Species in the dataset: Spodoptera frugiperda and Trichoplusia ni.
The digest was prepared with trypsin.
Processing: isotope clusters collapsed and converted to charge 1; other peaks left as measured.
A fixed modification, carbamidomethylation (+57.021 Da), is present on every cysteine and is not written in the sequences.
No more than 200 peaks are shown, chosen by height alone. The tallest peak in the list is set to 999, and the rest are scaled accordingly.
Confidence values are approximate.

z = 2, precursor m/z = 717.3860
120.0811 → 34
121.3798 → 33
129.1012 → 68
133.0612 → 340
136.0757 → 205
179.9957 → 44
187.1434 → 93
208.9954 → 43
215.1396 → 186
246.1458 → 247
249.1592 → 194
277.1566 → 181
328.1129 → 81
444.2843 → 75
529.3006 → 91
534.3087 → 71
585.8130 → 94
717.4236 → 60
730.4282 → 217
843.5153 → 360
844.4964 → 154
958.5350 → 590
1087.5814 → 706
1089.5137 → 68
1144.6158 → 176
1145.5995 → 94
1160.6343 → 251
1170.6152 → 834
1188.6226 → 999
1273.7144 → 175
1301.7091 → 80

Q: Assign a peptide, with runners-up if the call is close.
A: LTYRPVIDETLN, confident

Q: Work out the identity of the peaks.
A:
y1	133.0612
immonium Y	136.0757
a2	187.1434
b2	215.1396
y2	246.1458
b4	534.3087
b10-H2O^2+	585.8130
b6	730.4282
b7	843.5153
b8	958.5350
b9	1087.5814
a10	1160.6343
b10-H2O	1170.6152
b10	1188.6226
a11	1273.7144
b11	1301.7091